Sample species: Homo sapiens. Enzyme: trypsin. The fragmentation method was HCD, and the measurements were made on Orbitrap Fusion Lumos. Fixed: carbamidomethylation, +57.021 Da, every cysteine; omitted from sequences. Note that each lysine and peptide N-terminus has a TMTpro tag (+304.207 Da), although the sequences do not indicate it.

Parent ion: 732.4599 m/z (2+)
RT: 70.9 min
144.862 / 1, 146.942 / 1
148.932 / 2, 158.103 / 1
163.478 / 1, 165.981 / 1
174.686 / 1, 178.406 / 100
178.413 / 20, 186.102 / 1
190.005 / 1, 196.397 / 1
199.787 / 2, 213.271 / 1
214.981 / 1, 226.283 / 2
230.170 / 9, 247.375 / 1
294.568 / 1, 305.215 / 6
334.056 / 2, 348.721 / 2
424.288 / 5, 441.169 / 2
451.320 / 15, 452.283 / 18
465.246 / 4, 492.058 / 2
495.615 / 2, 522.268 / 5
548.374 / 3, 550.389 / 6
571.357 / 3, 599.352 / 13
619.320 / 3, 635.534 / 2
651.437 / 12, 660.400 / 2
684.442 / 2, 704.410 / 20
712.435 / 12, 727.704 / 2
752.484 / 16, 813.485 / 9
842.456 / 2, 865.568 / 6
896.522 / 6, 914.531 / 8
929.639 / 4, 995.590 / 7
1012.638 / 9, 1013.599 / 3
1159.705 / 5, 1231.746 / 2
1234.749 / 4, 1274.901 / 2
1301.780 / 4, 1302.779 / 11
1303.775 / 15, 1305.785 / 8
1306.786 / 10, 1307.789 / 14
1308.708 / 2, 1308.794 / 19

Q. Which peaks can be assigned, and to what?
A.
ion	m/z
cleaved tag	305.215
a1	424.288
y1	451.320
b1	452.283
y2	550.389
a2	571.357
b2	599.352
y3	651.437
a3	684.442
b3	712.435
y4	752.484
b4	813.485
y5	865.568
b5-H2O	896.522
b5	914.531
b6-H2O	995.590
y6	1012.638
b6	1013.599

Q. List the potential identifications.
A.
* FFITTVK (confidence 0.99)